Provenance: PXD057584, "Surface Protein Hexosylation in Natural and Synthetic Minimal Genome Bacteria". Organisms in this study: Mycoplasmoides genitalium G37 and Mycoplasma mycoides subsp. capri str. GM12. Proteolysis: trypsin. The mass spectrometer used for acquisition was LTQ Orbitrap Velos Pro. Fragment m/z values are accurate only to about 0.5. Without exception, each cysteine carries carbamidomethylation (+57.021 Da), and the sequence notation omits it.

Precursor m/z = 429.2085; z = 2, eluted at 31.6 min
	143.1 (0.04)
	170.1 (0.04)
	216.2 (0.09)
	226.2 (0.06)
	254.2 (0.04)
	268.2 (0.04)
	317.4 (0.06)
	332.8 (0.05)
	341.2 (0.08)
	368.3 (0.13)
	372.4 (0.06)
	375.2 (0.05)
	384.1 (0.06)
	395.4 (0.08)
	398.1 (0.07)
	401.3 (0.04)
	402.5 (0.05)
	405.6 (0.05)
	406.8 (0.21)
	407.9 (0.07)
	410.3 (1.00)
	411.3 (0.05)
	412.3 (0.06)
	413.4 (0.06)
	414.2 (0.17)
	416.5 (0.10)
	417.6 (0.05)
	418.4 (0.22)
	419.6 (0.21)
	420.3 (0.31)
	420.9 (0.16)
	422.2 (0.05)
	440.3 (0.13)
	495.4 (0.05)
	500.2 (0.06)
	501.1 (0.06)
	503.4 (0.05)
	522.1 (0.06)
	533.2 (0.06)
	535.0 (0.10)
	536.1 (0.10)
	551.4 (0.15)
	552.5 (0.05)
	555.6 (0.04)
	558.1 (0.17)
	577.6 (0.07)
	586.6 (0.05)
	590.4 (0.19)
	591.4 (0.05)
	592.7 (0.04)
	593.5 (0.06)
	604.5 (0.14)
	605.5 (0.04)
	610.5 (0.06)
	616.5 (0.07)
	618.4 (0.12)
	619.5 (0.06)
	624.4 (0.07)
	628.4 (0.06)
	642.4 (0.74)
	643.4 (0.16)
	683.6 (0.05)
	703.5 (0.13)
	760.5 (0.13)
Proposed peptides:
  PGLGDAGDR (confidence 0.99)
Matched intensity: 18%; Backbone bonds with an ion: 5 of 8; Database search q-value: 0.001; Measured neutral mass: 856.402 Da; Order taken from the database: G4-D5, A6-D8
Marked peaks:
401.3: y(4)-NH3
412.3: a(5)
418.4: y(4)
420.3: parent-H2O++
440.3: b(5)
590.4: y(6)
591.4: y(6) isotope
683.6: b(8)
703.5: y(7)
760.5: y(8)